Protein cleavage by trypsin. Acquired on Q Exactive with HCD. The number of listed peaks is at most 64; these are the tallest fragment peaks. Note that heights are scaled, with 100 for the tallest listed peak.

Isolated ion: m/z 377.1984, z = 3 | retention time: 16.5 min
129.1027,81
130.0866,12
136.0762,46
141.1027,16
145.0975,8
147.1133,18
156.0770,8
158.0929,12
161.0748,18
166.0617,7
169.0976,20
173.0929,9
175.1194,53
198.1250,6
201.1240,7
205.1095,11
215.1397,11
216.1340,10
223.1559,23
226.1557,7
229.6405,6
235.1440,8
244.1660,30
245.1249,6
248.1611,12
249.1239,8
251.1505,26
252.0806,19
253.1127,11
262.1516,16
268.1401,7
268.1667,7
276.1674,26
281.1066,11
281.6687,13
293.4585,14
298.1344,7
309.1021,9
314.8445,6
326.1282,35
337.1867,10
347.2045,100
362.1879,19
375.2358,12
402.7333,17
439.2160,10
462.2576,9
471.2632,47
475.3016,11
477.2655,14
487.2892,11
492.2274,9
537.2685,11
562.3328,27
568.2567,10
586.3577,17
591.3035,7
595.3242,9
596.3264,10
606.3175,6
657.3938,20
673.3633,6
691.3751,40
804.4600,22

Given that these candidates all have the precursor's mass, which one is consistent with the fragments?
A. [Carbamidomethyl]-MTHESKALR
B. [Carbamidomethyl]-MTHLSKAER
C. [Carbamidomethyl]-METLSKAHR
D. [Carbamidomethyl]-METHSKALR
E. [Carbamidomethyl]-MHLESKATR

E fits best. Compare the matched b and y ions: 2 for A, 2 for B, 2 for C, 2 for D and 13 for E.

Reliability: strong
Fragment assignments: 175.12 [y1 +R] | 276.17 [y2 +T] | 347.20 [y3 +A] | 475.30 [y4 +K] | 562.33 [y5 +S] | 281.67 [y5^2] | 691.38 [y6 +E] | 804.46 [y7 +L] | 402.73 [y7^2] | 471.26 [y8^2 +H] | 326.13 [b2 +[Carbamidomethyl]-MH] | 439.22 [b3 +L] | 568.26 [b4 +E] | 158.09 [y1-NH3] | 229.64 [y4-NH3^2] | 673.36 [y6-H2O] | 337.19 [y6-H2O^2] | 462.26 [y8-H2O^2] | 161.07 [a1] | 298.13 [a2] | 145.10 [int(AT-CO)] | 173.09 [int(AT)] | 198.13 [int(SK-H2O)] | 216.13 [int(SK)] | 223.16 [int(HL-CO)] | 251.15 [int(HL)]